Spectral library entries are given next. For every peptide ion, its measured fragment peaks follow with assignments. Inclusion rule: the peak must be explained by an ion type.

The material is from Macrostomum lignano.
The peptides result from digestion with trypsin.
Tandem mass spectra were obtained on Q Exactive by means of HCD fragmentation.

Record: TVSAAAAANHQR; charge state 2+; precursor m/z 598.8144
<peaks>
x=101.072, relInt=20, ion=imm(Q)
x=110.072, relInt=28, ion=imm(H)
x=112.087, relInt=6, ion=imm(R-NH3)
x=115.087, relInt=7, ion=int AA-CO
x=131.082, relInt=6, ion=int SA-CO
x=143.082, relInt=6, ion=int AA
x=159.077, relInt=13, ion=int SA
x=173.129, relInt=100, ion=a(2)
x=175.119, relInt=23, ion=y(1)
x=201.124, relInt=36, ion=b(2)
x=230.114, relInt=13, ion=int SAA
x=270.144, relInt=11, ion=b(3)-H2O
x=288.155, relInt=9, ion=b(3)
x=303.178, relInt=6, ion=y(2)
x=341.183, relInt=9, ion=b(4)-H2O
x=419.718, relInt=9, ion=y(8)(2+)
x=498.753, relInt=13, ion=y(10)(2+)
x=554.281, relInt=13, ion=y(4)
x=625.318, relInt=18, ion=y(5)
x=696.355, relInt=28, ion=y(6)
x=767.393, relInt=37, ion=y(7)
x=838.429, relInt=29, ion=y(8)
x=909.463, relInt=9, ion=y(9)
x=996.498, relInt=59, ion=y(10)
</peaks>
Estimated probability: 0.90

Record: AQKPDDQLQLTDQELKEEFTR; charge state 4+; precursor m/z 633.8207
<peaks>
x=101.072, relInt=59, ion=imm(Q)
x=120.081, relInt=42, ion=imm(F)
x=175.119, relInt=42, ion=y(1)
x=183.077, relInt=26, ion=b(2)-NH3
x=200.103, relInt=63, ion=b(2)
x=328.114, relInt=23, ion=int PDD
x=392.185, relInt=18, ion=b(7)(2+)
x=423.235, relInt=28, ion=y(3)
x=456.174, relInt=28, ion=int PDDQ
x=552.279, relInt=36, ion=y(4)
x=569.258, relInt=18, ion=int PDDQL
x=581.295, relInt=19, ion=y(9)-H2O(2+)
x=581.791, relInt=39, ion=y(9)-NH3(2+)
x=590.304, relInt=27, ion=y(9)(2+)
x=647.818, relInt=46, ion=y(10)(2+)
x=681.321, relInt=64, ion=y(5)
x=698.344, relInt=100, ion=y(11)(2+)
x=754.884, relInt=95, ion=y(12)(2+)
x=783.363, relInt=57, ion=b(7)
x=809.416, relInt=60, ion=y(6)
x=810.404, relInt=89, ion=y(13)-NH3(2+)
x=818.911, relInt=21, ion=y(13)(2+)
x=922.502, relInt=42, ion=y(7)
x=1051.544, relInt=31, ion=y(8)
x=1395.676, relInt=19, ion=y(11)
</peaks>
Estimated probability: 0.99

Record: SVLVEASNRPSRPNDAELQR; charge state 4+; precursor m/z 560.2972
<peaks>
x=101.071, relInt=2, ion=imm(Q)
x=102.055, relInt=3, ion=imm(E)
x=112.087, relInt=2, ion=imm(R-NH3)
x=158.092, relInt=3, ion=y(1)-NH3
x=159.113, relInt=100, ion=a(2)
x=175.119, relInt=16, ion=y(1)
x=185.165, relInt=21, ion=int VL-CO
x=187.108, relInt=32, ion=b(2)
x=201.123, relInt=4, ion=int VE-CO
x=213.160, relInt=8, ion=int VL
x=229.118, relInt=3, ion=int VE
x=300.192, relInt=6, ion=b(3)
x=416.262, relInt=5, ion=y(3)
x=570.959, relInt=18, ion=y(15)(3+)
x=608.302, relInt=4, ion=b(17)(3+)
x=613.974, relInt=37, ion=y(16)(3+)
x=616.342, relInt=9, ion=y(5)
x=641.829, relInt=7, ion=y(11)(2+)
x=646.997, relInt=46, ion=y(17)(3+)
x=684.691, relInt=90, ion=y(18)(3+)
x=903.435, relInt=2, ion=b(17)-NH3(2+)
x=942.465, relInt=4, ion=y(8)
</peaks>
Estimated probability: 0.98

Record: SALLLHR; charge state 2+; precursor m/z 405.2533
<peaks>
x=110.072, relInt=51, ion=imm(H)
x=112.087, relInt=9, ion=imm(R-NH3)
x=131.082, relInt=100, ion=a(2)
x=157.109, relInt=4, ion=y(1)-H2O
x=157.134, relInt=13, ion=int AL-CO
x=158.093, relInt=11, ion=y(1)-NH3
x=159.076, relInt=44, ion=b(2)
x=175.119, relInt=88, ion=y(1)
x=185.129, relInt=5, ion=int AL
x=199.181, relInt=23, ion=int LL-CO
x=227.175, relInt=10, ion=int LL
x=251.150, relInt=10, ion=int LH
x=269.676, relInt=8, ion=y(4)(2+)
x=272.161, relInt=27, ion=b(3)
x=294.167, relInt=6, ion=y(2)-H2O
x=295.152, relInt=14, ion=y(2)-NH3
x=312.178, relInt=37, ion=y(2)
x=326.218, relInt=9, ion=y(5)(2+)
x=364.234, relInt=6, ion=int LLH
x=408.235, relInt=8, ion=y(3)-NH3
x=425.262, relInt=80, ion=y(3)
x=521.320, relInt=5, ion=y(4)-NH3
x=538.346, relInt=84, ion=y(4)
x=651.431, relInt=40, ion=y(5)
x=722.466, relInt=4, ion=y(6)
</peaks>
Estimated probability: 0.99

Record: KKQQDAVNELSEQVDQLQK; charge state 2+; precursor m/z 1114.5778
<peaks>
x=101.072, relInt=29, ion=imm(Q)
x=129.103, relInt=100, ion=y(1)-H2O
x=130.086, relInt=15, ion=y(1)-NH3
x=147.113, relInt=25, ion=y(1)
x=242.150, relInt=28, ion=int QL
x=244.093, relInt=46, ion=int QD
x=257.125, relInt=13, ion=int QQ
x=257.161, relInt=58, ion=y(2)-H2O
x=257.197, relInt=48, ion=b(2)
x=258.145, relInt=70, ion=y(2)-NH3
x=275.172, relInt=61, ion=y(2)
x=285.157, relInt=16, ion=int AVN
x=343.162, relInt=27, ion=int VNE
x=345.141, relInt=13, ion=int SEQ
x=357.177, relInt=24, ion=int NEL
x=367.246, relInt=24, ion=b(3)-H2O
x=370.209, relInt=13, ion=int QLQ
x=385.256, relInt=34, ion=b(3)
x=388.255, relInt=54, ion=y(3)
x=444.209, relInt=14, ion=int NELS
x=498.303, relInt=32, ion=y(4)-H2O
x=499.286, relInt=34, ion=y(4)-NH3
x=513.315, relInt=21, ion=b(4)
x=516.315, relInt=90, ion=y(4)
x=628.343, relInt=52, ion=b(5)
x=631.343, relInt=74, ion=y(5)
x=699.379, relInt=24, ion=b(6)
x=730.411, relInt=22, ion=y(6)
x=749.880, relInt=22, ion=b(13)(2+)
x=781.421, relInt=13, ion=b(7)-NH3
x=798.447, relInt=56, ion=b(7)
x=856.927, relInt=16, ion=b(15)(2+)
x=858.468, relInt=28, ion=y(7)
x=920.953, relInt=14, ion=b(16)(2+)
x=921.454, relInt=18, ion=b(16)(2+) isotope
x=987.506, relInt=14, ion=y(8)
x=1041.526, relInt=33, ion=b(9)
x=1050.535, relInt=14, ion=y(18)(2+)
x=1051.035, relInt=20, ion=y(18)(2+) isotope
x=1074.544, relInt=43, ion=y(9)
x=1105.569, relInt=17, ion=prec-H2O(2+)
x=1106.068, relInt=39, ion=prec-NH3(2+)
x=1154.614, relInt=28, ion=b(10)
x=1187.628, relInt=32, ion=y(10)
x=1370.698, relInt=14, ion=b(12)
x=1430.713, relInt=32, ion=y(12)
x=1529.791, relInt=14, ion=y(13)
x=1600.826, relInt=20, ion=y(14)
</peaks>
Estimated probability: 0.99